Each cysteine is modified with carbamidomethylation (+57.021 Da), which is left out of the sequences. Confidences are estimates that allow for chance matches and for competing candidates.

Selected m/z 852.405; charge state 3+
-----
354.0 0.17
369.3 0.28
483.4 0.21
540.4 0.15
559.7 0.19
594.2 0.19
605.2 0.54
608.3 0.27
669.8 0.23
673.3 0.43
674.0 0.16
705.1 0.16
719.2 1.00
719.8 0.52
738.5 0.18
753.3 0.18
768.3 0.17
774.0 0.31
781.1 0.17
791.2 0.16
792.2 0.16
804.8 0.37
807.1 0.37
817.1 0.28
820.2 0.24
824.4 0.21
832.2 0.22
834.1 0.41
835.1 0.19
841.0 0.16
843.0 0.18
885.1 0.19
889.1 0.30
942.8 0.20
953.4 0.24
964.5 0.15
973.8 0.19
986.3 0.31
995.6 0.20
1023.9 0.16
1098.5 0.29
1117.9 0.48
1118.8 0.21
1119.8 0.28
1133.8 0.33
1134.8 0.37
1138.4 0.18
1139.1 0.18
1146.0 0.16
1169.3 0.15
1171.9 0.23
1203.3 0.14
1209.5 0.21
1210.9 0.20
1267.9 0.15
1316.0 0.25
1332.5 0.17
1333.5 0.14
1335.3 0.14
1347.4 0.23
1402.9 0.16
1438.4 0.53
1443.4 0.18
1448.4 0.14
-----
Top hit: AAVFQHYMGLPMPAVYEDETGTK (90%)
Mods: none | Bonds covered: 7 of 22 | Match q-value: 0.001
Fragment annotation: 605.2 y11^2; 608.3 b11^2; 674.0 b12^2; 719.2 y13^2; 804.8 y15^2; 807.1 b15^2; 889.1 b16^2; 953.4 b17^2; 1209.5 y11

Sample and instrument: This sample is of Akkermansia muciniphila ATCC BAA-835 origin. The sample: strain: Muc T (ATCC BAA-835); material: cells; genotype: wild type; medium: basal medium with 0.5% purified mucin; time: 15 h. Digestion: trypsin. Instrument: LTQ Orbitrap (fragmentation by CID). Fragment tolerance: 0.5 m/z.